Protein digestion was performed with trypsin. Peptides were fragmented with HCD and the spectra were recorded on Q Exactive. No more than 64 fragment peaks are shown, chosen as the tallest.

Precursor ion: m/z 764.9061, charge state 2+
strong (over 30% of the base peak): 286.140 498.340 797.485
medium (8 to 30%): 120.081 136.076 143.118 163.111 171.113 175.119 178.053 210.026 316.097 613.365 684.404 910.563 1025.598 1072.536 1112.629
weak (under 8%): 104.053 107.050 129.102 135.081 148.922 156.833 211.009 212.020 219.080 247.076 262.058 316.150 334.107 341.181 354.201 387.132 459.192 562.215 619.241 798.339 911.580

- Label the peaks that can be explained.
  104.053	imm(M)
143.118	a2
171.113	b2
175.119	y1
219.080	internal MS
247.076	internal DM
286.140	b3
316.097	internal DMS-H2O
316.150	internal SDL
334.107	internal DMS
498.340	y4
613.365	y5
619.241	b6
684.404	y6
797.485	y7
910.563	y8
1025.598	y9
1112.629	y10

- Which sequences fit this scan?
  #1 GLDMSDLLADPILR [secure, 99%]

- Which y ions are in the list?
  y1, y4, y5, y6, y7, y8, y9 and y10.

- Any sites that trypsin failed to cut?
  Missed cleavages: none.

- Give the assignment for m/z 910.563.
  Assignment for m/z 910.563: y8, i.e. the last 8 residues (LLADPILR), charge 1+.